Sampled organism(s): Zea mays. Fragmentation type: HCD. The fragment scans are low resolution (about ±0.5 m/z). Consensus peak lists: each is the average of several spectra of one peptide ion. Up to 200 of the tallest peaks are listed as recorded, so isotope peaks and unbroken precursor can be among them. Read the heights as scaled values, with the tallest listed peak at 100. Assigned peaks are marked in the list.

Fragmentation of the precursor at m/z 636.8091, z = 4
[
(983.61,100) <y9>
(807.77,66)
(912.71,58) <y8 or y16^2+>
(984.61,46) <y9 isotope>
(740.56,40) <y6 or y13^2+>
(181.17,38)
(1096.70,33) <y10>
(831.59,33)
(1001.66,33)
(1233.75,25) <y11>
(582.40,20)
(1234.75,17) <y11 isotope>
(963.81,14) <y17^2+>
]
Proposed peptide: SQSSNDTFPTVM(ox)HIATAVEIHSR
Estimated confidence: highly likely, 90%
Modified residues: oxidation on M12
Monoisotopic mass: 2543.2075 Da
Share of listed intensity explained: 64%